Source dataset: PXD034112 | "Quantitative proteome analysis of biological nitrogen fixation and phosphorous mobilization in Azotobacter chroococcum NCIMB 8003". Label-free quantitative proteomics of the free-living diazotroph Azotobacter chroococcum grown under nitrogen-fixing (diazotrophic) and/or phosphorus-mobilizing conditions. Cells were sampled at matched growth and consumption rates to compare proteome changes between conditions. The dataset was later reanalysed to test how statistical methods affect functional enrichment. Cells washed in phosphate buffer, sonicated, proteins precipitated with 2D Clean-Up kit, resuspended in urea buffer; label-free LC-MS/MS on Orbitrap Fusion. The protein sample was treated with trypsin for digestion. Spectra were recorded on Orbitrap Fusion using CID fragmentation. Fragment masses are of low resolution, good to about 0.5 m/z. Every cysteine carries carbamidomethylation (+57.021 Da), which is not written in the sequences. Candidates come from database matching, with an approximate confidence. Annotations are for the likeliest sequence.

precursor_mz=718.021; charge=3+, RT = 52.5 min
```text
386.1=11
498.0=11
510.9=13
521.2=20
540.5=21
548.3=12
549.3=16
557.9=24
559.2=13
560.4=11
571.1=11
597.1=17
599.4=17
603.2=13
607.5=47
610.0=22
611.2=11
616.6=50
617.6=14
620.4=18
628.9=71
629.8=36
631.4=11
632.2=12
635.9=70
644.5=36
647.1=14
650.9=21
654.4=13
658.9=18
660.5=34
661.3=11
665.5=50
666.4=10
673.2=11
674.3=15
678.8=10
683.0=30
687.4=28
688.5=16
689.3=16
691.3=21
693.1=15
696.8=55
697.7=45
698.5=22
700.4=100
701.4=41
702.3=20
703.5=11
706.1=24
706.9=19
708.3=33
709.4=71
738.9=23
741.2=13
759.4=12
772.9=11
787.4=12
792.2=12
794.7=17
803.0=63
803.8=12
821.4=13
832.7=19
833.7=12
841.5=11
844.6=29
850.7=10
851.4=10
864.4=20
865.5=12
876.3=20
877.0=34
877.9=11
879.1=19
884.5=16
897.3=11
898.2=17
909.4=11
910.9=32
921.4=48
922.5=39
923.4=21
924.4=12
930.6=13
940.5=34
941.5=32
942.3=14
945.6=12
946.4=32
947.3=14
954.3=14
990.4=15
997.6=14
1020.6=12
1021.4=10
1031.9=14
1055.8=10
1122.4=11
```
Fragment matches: b5 548.3 | b11++ 616.6 | y11++ 660.5 | y16+++ 665.5 | y13++ 803.0 | y6 864.4 | y6 isotope 865.5 | y7 921.4 | b8 930.6 | y15++ 940.5 | y16++ 997.6 | y8 1020.6
Suggested sequence: TGNQFERPTTVGYM(ox)YMLK
Probability correct: 0.50
Could also be: TGNQFERPTTVGYMYM(ox)LK, 0.50
Same sequence; the site is what is uncertain.